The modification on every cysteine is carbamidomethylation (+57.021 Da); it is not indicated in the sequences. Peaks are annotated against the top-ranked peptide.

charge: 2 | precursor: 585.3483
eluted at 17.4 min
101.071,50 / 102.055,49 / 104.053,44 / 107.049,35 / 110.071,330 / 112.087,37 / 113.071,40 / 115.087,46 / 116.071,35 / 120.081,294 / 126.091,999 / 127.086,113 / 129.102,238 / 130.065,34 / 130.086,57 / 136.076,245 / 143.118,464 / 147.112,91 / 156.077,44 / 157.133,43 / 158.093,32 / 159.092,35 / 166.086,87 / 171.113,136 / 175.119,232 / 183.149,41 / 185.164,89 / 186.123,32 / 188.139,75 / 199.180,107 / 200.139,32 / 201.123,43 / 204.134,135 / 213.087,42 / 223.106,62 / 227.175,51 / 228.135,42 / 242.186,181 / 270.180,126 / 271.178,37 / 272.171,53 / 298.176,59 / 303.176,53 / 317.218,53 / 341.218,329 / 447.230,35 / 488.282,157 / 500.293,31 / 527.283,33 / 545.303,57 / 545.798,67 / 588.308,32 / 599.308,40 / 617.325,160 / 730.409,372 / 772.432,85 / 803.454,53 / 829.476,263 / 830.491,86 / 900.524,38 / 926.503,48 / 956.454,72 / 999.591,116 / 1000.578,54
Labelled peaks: 126.09: K(ac)-NH3 immonium, 143.12: a2, 730.41: y7, 341.22: b3, 829.48: y8, 129.10: y1-H2O, 617.33: y6, 488.28: y5, 171.11: b2, 204.13: y2, 999.59: y9, 147.11: y1, 130.09: y1-NH3, 317.22: y3, 102.06: E immonium, 599.31: y6-H2O, 186.12: y2-H2O, 500.29: y9²⁺
Ranking:
#1 AVK[+42.0106]VLEGNLGK	secure
Modifications: acetylation on K3
Molecular formula: C52H92N14O16
Error: +0.4 ppm
Share of listed intensity explained: 51%
Cleavages seen: 8 of 10
Taxon: Streptomyces coelicolor
Precursor neutral mass: 1168.682 Da

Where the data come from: Taxon: Streptomyces coelicolor. Recorded for this sample: strain: M145; material: mycelium cells; medium: TSB with 50 mM glucose; time: log phase, 2 days. Enzyme used for proteolysis: trypsin. Instrument: Q Exactive HF-X, HCD.